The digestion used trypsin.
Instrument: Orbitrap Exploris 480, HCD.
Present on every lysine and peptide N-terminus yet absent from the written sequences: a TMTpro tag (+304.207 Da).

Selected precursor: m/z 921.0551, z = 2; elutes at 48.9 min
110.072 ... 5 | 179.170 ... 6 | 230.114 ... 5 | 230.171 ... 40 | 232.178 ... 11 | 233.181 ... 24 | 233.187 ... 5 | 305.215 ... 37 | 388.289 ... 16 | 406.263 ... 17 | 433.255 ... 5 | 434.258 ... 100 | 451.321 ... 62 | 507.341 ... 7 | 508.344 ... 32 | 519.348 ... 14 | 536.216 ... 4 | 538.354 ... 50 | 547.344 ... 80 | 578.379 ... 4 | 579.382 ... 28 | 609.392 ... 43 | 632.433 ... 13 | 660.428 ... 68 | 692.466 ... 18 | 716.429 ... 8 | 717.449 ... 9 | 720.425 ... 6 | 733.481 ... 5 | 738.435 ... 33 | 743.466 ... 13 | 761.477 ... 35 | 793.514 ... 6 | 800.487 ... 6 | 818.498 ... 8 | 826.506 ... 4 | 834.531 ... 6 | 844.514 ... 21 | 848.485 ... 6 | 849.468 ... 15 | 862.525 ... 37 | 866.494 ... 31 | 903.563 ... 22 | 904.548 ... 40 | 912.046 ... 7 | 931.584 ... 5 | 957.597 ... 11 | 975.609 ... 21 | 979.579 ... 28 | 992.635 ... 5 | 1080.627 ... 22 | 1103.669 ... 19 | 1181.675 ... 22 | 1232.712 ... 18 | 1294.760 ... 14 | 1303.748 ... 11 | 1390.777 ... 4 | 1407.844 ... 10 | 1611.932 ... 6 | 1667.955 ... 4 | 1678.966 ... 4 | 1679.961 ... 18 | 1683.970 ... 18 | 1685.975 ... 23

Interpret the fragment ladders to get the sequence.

The precursor sits at m/z 921.0551 with charge 2+, so the neutral mass is 1840.096 Da.

From a start of water plus a proton (19.018), the y ions read from the C-terminal end:
y1 451.321: +432.303 = K(+304.21)
y2 538.354: +87.033 = S
y3 609.392: +71.038 = A
y4 738.435: +129.043 = E
y5 866.494: +128.059 = Q
y6 979.579: +113.085 = L/I
y7 1080.627: +101.048 = T
y8 1181.675: +101.048 = T
y9 1294.760: +113.085 = L/I
y10 1407.844: +113.084 = L/I
Delta (MH+ - last y): 433.26 = E with the terminal +304.21

Take a proton (1.007) as the start and read the b series from the N-terminus:
b1 434.258: +433.251 = E with the terminal +304.21
b2 547.344: +113.086 = L/I
b3 660.428: +113.084 = L/I
b4 761.477: +101.049 = T
b5 862.525: +101.048 = T
b6 975.609: +113.084 = L/I
b7 1103.669: +128.060 = Q
b8 1232.712: +129.043 = E
b9 1303.748: +71.036 = A
b10 1390.777: +87.029 = S
Taking water and the last b ion from MH+ leaves 432.32 = K(+304.21)

For the matched peptide, ELLTTLQEASK, the calculated mass is 1840.080 Da. The ladders do not distinguish L from I.

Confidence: 99%
Explained peaks: 305.215 cleaved tag, 406.263 a1, 434.258 b1, 451.321 y1, 519.348 a2, 538.354 y2, 547.344 b2, 609.392 y3, 632.433 a3, 660.428 b3, 720.425 y4-H2O, 733.481 a4, 738.435 y4, 743.466 b4-H2O, 761.477 b4, 834.531 a5, 844.514 b5-H2O, 848.485 y5-H2O, 849.468 y5-NH3, 862.525 b5, 866.494 y5, 912.046 parent-H2O++, 957.597 b6-H2O, 975.609 b6, 979.579 y6, 1080.627 y7, 1103.669 b7, 1181.675 y8, 1232.712 b8, 1294.760 y9, 1303.748 b9, 1390.777 b10, 1407.844 y10